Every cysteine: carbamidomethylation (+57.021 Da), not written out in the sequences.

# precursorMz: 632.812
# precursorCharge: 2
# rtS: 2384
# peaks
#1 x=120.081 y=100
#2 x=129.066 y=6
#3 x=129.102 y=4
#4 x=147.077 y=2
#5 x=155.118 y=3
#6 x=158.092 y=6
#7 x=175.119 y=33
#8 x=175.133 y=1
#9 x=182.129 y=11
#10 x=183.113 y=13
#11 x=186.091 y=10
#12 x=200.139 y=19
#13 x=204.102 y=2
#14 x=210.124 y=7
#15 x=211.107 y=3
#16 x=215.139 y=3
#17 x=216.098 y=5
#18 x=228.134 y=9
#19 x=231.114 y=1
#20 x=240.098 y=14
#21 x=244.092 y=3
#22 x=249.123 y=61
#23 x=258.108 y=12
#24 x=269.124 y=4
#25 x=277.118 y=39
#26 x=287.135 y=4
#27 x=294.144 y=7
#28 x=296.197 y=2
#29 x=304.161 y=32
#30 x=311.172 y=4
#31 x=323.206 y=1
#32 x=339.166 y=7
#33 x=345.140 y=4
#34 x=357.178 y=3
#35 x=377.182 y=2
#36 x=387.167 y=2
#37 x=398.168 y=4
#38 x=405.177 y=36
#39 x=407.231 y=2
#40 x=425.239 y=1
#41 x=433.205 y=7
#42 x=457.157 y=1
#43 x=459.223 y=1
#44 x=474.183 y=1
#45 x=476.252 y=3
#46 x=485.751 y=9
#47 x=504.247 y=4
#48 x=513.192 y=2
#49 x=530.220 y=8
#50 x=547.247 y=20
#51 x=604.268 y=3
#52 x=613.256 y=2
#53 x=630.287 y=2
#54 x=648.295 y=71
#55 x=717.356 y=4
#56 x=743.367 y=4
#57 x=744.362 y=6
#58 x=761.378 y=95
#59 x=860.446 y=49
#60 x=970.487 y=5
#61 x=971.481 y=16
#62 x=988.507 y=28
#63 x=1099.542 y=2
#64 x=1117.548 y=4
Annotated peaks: 175.119 -> y1, 304.161 -> y2, 433.205 -> y3, 547.247 -> y4, 648.295 -> y5, 761.378 -> y6, 860.446 -> y7, 988.507 -> y8, 1117.548 -> y9, 277.118 -> b2, 405.177 -> b3, 504.247 -> b4, 158.092 -> y1-NH3, 287.135 -> y2-NH3, 530.220 -> y4-NH3, 630.287 -> y5-H2O, 743.367 -> y6-H2O, 970.487 -> y8-H2O, 971.481 -> y8-NH3, 485.751 -> y8-H2O++, 1099.542 -> y9-H2O, 387.167 -> b3-H2O, 249.123 -> a2, 377.182 -> a3, 476.252 -> a4, 200.139 -> int. QV-CO, 215.139 -> int. IT, 216.098 -> int. TN, 228.134 -> int. QV, 240.098 -> int. EQ-H2O, 244.092 -> int. NE, 258.108 -> int. EQ, 339.166 -> int. EQV-H2O, 345.140 -> int. TNE, 357.178 -> int. EQV, 474.183 -> int. TNEE, 120.081 -> imm(F)
Putative IDs:
  FEQVITNEER (very high)
Mods: none

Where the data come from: Enzymatic digestion was performed using trypsin. Instrument | Q Exactive.